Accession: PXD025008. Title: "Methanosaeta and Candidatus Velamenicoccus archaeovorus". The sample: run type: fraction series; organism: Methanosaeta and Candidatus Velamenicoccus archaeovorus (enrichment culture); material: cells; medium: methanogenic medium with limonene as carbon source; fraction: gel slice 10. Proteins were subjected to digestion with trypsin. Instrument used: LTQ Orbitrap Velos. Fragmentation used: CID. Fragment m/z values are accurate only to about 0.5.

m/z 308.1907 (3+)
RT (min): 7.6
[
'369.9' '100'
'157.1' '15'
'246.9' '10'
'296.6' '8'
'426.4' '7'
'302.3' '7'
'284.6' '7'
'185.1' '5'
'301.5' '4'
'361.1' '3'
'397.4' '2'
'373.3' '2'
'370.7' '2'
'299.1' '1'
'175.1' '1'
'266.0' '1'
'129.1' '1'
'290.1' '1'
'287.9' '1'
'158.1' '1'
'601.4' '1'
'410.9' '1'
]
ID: AIHNALKR
Match confidence: 99%
Error: -0.6 ppm | Share of listed intensity explained: 82% | Bond coverage: 3 of 7 | Observed mass: 921.550 Da | Order not fixed by the main ion series: N4-R8
Fragment ions:
- 157.1: a2 or y1-H2O
- 185.1: b2
- 246.9: y6^3
- 284.6: y7^3
- 301.5: y5^2
- 369.9: y6^2
- 426.4: y7^2
- 601.4: y5